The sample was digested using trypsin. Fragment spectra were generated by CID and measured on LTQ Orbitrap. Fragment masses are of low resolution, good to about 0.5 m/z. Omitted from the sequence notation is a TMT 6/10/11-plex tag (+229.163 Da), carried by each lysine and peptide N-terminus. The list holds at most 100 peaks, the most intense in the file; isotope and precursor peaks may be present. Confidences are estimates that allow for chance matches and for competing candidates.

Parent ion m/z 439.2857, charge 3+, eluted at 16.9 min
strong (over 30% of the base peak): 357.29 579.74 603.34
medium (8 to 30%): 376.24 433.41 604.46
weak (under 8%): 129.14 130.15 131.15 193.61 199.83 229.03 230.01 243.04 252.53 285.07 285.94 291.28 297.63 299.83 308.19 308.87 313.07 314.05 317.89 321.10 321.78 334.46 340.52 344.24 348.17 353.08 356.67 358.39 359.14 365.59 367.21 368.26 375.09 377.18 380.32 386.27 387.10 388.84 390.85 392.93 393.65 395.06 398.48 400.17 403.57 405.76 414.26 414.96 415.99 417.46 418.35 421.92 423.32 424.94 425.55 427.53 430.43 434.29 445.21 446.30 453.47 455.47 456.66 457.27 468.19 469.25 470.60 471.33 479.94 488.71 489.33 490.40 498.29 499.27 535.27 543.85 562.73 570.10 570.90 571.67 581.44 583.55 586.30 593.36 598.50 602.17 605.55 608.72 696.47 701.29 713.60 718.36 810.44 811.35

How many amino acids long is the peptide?
7 amino acid residues.

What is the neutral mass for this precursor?
1314.835 Da. Working: subtract the proton mass 1.00728 from the m/z, then multiply by 3.

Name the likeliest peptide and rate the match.
RVLDNIK
Assignment confidence: confident

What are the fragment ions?
357.29 [b4^2]; 376.24 [y1]; 377.18 [y1 iso1]; 414.26 [b5^2]; 433.41 [precursor-H2O^3]; 489.33 [y2]; 490.40 [y2 iso1]; 581.44 [b3-NH3]; 586.30 [y3-NH3]; 603.34 [y3]; 604.46 [y3 iso1]; 713.60 [b4]; 810.44 [b5-NH3]; 811.35 [b5-NH3 iso1]

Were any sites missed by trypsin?
The peptide has 1, after R1.